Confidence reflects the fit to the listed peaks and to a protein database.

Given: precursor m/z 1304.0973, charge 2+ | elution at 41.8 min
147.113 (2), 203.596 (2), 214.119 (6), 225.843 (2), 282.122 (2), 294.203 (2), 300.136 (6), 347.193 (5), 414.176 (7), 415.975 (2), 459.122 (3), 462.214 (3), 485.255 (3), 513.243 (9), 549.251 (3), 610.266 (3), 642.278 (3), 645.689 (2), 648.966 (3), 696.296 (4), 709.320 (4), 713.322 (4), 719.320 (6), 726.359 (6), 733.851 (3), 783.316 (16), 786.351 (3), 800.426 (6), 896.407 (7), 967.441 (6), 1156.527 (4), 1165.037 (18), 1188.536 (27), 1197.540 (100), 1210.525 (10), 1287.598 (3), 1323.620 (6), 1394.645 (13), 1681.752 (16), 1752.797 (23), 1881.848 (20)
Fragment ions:
y1: 147.113
y3: 347.193
y4: 462.214
y5: 549.251
y6: 696.296
y7: 783.316
y8: 896.407
y9: 967.441
y11: 1210.525
y12: 1323.620
y13: 1394.645
y16: 1681.752
y17: 1752.797
y18: 1881.848
y22 2+: 1197.540
b2: 214.119
b4: 513.243
b6: 726.359
y7-CH4SO: 719.320
y22-H2O 2+: 1188.536
b5-NH3: 610.266
internal PW(ox): 300.136
internal NPW(ox): 414.176
internal PW(ox)NVEA: 713.322
Suggested sequence: VNPW(ox)NVEATGEALNEALSM(ox)SDAEK
Estimated confidence: 70%
Could also be: VNP(ox)WNVEATGEALNEALSM(ox)SDAEK (prob. 5%)
These differ only in where the modification sits.

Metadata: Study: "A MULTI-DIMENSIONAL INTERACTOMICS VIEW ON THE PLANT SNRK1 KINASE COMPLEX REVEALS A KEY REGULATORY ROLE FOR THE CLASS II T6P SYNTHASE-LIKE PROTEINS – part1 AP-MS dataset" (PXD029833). This one is from Arabidopsis thaliana. Digest: trypsin.